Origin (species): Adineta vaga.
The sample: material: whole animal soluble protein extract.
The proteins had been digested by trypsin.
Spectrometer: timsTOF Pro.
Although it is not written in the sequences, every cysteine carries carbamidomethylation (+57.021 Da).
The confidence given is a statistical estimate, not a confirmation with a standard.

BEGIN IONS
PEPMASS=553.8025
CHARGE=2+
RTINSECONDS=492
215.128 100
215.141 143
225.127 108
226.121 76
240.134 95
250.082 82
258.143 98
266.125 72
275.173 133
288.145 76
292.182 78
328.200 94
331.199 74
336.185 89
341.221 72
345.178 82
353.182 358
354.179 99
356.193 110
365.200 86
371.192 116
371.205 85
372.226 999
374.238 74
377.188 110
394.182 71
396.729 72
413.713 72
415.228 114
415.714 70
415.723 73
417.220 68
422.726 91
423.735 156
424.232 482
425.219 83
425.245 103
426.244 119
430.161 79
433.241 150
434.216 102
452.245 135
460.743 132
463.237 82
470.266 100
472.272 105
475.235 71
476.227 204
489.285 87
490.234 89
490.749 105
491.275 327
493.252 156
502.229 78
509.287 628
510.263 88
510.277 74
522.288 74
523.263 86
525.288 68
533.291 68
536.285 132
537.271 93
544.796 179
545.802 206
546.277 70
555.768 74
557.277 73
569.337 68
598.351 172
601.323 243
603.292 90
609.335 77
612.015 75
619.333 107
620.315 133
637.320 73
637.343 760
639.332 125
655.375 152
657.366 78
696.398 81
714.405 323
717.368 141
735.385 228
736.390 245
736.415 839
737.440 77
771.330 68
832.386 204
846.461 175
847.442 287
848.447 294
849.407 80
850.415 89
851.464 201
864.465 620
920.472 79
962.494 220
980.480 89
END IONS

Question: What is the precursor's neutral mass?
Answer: 1105.590 Da, from (m/z − 1.00728) × 2.

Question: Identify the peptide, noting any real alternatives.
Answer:
1. EIQVQHPAGK	99%

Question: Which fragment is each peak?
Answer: {"a2": 215.141, "b2-H2O": 225.127, "internal-PAG": 226.121, "y3-NH3": 258.143, "internal-QH": 266.125, "y3": 275.173, "internal-IQV": 341.221, "b3-H2O": 353.182, "internal-QVQ": 356.193, "b3": 371.192, "y4": 372.226, "y8-NH3^2+": 424.232, "internal-QHPA": 434.216, "b8^2+": 452.245, "b4": 470.266, "y9^2+": 489.285, "internal-QVQH": 493.252, "y5": 509.287, "precursor-H2O^2+": 544.796, "y6-NH3": 620.315, "y6": 637.343, "b6-H2O": 717.368, "b6": 735.385, "y7": 736.415, "y8-NH3": 847.442, "y8-NH3 iso1": 848.447, "y8": 864.465}

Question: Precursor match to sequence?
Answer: Since the calculated m/z is 553.8013, the error works out to +2.2 ppm.

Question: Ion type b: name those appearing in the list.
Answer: b3, b4, b6 and b8.

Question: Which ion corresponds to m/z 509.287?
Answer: m/z 509.287, ion y5, the last 5 residues (HPAGK), charge 1+.